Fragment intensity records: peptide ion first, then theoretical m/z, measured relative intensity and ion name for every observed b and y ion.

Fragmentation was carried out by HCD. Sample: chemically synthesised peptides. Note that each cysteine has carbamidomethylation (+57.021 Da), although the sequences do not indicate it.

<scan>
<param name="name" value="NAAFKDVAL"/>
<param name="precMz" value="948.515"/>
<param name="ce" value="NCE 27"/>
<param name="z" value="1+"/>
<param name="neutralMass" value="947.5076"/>
<msms>
<peak mz="186.087" intensity="159" label="b2"/>
<peak mz="257.124" intensity="498" label="b3"/>
<peak mz="404.193" intensity="254" label="b4"/>
<peak mz="532.288" intensity="86" label="b5"/>
<peak mz="545.329" intensity="303" label="y5"/>
<peak mz="647.315" intensity="741" label="b6"/>
<peak mz="692.398" intensity="228" label="y6"/>
<peak mz="746.383" intensity="1000" label="b7"/>
<peak mz="763.435" intensity="101" label="y7"/>
<peak mz="817.420" intensity="500" label="b8"/>
</msms>
</scan>

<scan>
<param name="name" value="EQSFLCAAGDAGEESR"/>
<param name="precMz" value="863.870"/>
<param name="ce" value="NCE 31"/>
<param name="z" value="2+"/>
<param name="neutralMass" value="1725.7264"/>
<msms>
<peak mz="175.119" intensity="139" label="y1"/>
<peak mz="258.108" intensity="183" label="b2"/>
<peak mz="262.151" intensity="196" label="y2"/>
<peak mz="345.140" intensity="119" label="b3"/>
<peak mz="391.194" intensity="105" label="y3"/>
<peak mz="492.209" intensity="47" label="b4"/>
<peak mz="520.236" intensity="29" label="y4"/>
<peak mz="561.728" intensity="30" label="y11²⁺"/>
<peak mz="577.258" intensity="147" label="y5"/>
<peak mz="605.293" intensity="32" label="b5"/>
<peak mz="618.270" intensity="13" label="y12²⁺"/>
<peak mz="648.295" intensity="652" label="y6"/>
<peak mz="763.322" intensity="116" label="y7"/>
<peak mz="820.343" intensity="627" label="y8"/>
<peak mz="891.380" intensity="608" label="y9"/>
<peak mz="907.398" intensity="8" label="b8"/>
<peak mz="962.417" intensity="627" label="y10"/>
<peak mz="1122.448" intensity="1000" label="y11"/>
<peak mz="1235.532" intensity="505" label="y12"/>
<peak mz="1382.600" intensity="170" label="y13"/>
<peak mz="1469.633" intensity="276" label="y14"/>
</msms>
</scan>

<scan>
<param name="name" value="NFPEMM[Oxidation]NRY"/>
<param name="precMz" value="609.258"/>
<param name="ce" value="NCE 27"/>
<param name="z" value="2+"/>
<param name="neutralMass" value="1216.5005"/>
<msms>
<peak mz="182.081" intensity="10" label="y1"/>
<peak mz="262.119" intensity="97" label="b2"/>
<peak mz="300.134" intensity="5" label="y4²⁺"/>
<peak mz="338.182" intensity="8" label="y2"/>
<peak mz="359.171" intensity="16" label="b3"/>
<peak mz="365.654" intensity="6" label="y5²⁺"/>
<peak mz="452.225" intensity="18" label="y3"/>
<peak mz="478.702" intensity="1000" label="y7²⁺"/>
<peak mz="552.236" intensity="56" label="y8²⁺"/>
<peak mz="599.261" intensity="36" label="y4"/>
<peak mz="730.301" intensity="148" label="y5"/>
<peak mz="859.344" intensity="124" label="y6"/>
<peak mz="956.396" intensity="768" label="y7"/>
</msms>
</scan>

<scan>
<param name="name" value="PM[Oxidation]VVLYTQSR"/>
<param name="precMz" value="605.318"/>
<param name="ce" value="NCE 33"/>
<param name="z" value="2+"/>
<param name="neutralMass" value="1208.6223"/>
<msms>
<peak mz="175.119" intensity="421" label="y1"/>
<peak mz="245.095" intensity="1000" label="b2"/>
<peak mz="344.164" intensity="488" label="b3"/>
<peak mz="443.232" intensity="213" label="b4"/>
<peak mz="491.257" intensity="242" label="y4"/>
<peak mz="654.321" intensity="493" label="y5"/>
<peak mz="767.405" intensity="833" label="y6"/>
<peak mz="866.473" intensity="698" label="y7"/>
<peak mz="965.541" intensity="658" label="y8"/>
</msms>
</scan>

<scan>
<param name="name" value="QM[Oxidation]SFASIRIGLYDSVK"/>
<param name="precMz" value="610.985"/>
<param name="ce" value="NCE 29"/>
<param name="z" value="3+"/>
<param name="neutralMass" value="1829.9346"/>
<msms>
<peak mz="147.113" intensity="119" label="y1"/>
<peak mz="246.181" intensity="16" label="y2"/>
<peak mz="276.101" intensity="31" label="b2"/>
<peak mz="333.213" intensity="48" label="y3"/>
<peak mz="525.801" intensity="32" label="y9²⁺"/>
<peak mz="582.343" intensity="56" label="y10²⁺"/>
<peak mz="610.826" intensity="385" label="b11²⁺"/>
<peak mz="611.304" intensity="1000" label="y5"/>
<peak mz="625.859" intensity="235" label="y11²⁺"/>
<peak mz="661.377" intensity="364" label="y12²⁺"/>
<peak mz="734.912" intensity="149" label="y13²⁺"/>
<peak mz="749.872" intensity="12" label="b13²⁺"/>
<peak mz="778.428" intensity="401" label="y14²⁺"/>
<peak mz="781.409" intensity="35" label="y7"/>
<peak mz="851.945" intensity="30" label="y15²⁺"/>
<peak mz="894.493" intensity="22" label="y8"/>
</msms>
</scan>

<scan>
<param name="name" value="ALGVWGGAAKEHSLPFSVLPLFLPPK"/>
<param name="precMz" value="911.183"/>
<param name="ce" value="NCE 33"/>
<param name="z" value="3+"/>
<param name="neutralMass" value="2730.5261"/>
<msms>
<peak mz="147.113" intensity="55" label="y1"/>
<peak mz="171.113" intensity="16" label="y3²⁺"/>
<peak mz="185.128" intensity="205" label="b2"/>
<peak mz="242.150" intensity="475" label="b3"/>
<peak mz="244.166" intensity="218" label="y2"/>
<peak mz="341.218" intensity="1000" label="y3"/>
<peak mz="454.302" intensity="53" label="y4"/>
<peak mz="527.298" intensity="85" label="b5"/>
<peak mz="632.825" intensity="45" label="b13²⁺"/>
<peak mz="689.367" intensity="23" label="b14²⁺"/>
<peak mz="712.378" intensity="31" label="b8"/>
<peak mz="811.508" intensity="144" label="y7"/>
<peak mz="904.478" intensity="24" label="b18²⁺"/>
<peak mz="911.510" intensity="161" label="b10"/>
<peak mz="924.592" intensity="53" label="y8"/>
<peak mz="961.020" intensity="22" label="b19²⁺"/>
<peak mz="1023.660" intensity="19" label="y9"/>
<peak mz="1040.552" intensity="16" label="b11"/>
<peak mz="1103.125" intensity="25" label="y21²⁺"/>
<peak mz="1110.692" intensity="43" label="y10"/>
<peak mz="1139.623" intensity="19" label="b22²⁺"/>
<peak mz="1177.611" intensity="15" label="b12"/>
<peak mz="1196.165" intensity="19" label="y22²⁺"/>
<peak mz="1257.760" intensity="26" label="y11"/>
<peak mz="1264.643" intensity="18" label="b13"/>
<peak mz="1354.813" intensity="99" label="y12"/>
<peak mz="1377.727" intensity="51" label="b14"/>
</msms>
</scan>

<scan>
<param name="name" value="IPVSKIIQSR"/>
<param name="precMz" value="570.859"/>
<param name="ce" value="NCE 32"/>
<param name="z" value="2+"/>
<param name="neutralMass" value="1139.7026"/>
<msms>
<peak mz="175.119" intensity="21" label="y1"/>
<peak mz="211.144" intensity="113" label="b2"/>
<peak mz="262.151" intensity="14" label="y2"/>
<peak mz="310.213" intensity="34" label="b3"/>
<peak mz="372.740" intensity="11" label="y6²⁺"/>
<peak mz="390.210" intensity="33" label="y3"/>
<peak mz="397.245" intensity="21" label="b4"/>
<peak mz="416.256" intensity="70" label="y7²⁺"/>
<peak mz="465.790" intensity="55" label="y8²⁺"/>
<peak mz="503.294" intensity="112" label="y4"/>
<peak mz="514.317" intensity="1000" label="y9²⁺"/>
<peak mz="525.340" intensity="43" label="b5"/>
<peak mz="616.378" intensity="164" label="y5"/>
<peak mz="638.424" intensity="20" label="b6"/>
<peak mz="744.473" intensity="78" label="y6"/>
<peak mz="751.508" intensity="5" label="b7"/>
<peak mz="831.505" intensity="331" label="y7"/>
<peak mz="879.566" intensity="3" label="b8"/>
<peak mz="930.573" intensity="184" label="y8"/>
<peak mz="1027.626" intensity="70" label="y9"/>
</msms>
</scan>

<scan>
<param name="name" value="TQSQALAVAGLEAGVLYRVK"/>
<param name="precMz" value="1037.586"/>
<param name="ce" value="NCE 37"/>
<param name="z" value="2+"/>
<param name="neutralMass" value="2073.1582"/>
<msms>
<peak mz="147.113" intensity="78" label="y1"/>
<peak mz="230.114" intensity="526" label="b2"/>
<peak mz="317.146" intensity="146" label="b3"/>
<peak mz="402.282" intensity="65" label="y3"/>
<peak mz="445.204" intensity="62" label="b4"/>
<peak mz="516.241" intensity="262" label="b5"/>
<peak mz="565.346" intensity="124" label="y4"/>
<peak mz="629.325" intensity="57" label="b6"/>
<peak mz="678.430" intensity="73" label="y5"/>
<peak mz="700.362" intensity="80" label="b7"/>
<peak mz="799.431" intensity="44" label="b8"/>
<peak mz="834.520" intensity="170" label="y7"/>
<peak mz="905.557" intensity="403" label="y8"/>
<peak mz="1034.599" intensity="235" label="y9"/>
<peak mz="1147.683" intensity="179" label="y10"/>
<peak mz="1204.705" intensity="629" label="y11"/>
<peak mz="1275.742" intensity="1000" label="y12"/>
<peak mz="1374.810" intensity="589" label="y13"/>
<peak mz="1445.848" intensity="768" label="y14"/>
<peak mz="1558.932" intensity="308" label="y15"/>
<peak mz="1629.969" intensity="180" label="y16"/>
<peak mz="1758.027" intensity="51" label="y17"/>
<peak mz="1845.059" intensity="66" label="y18"/>
</msms>
</scan>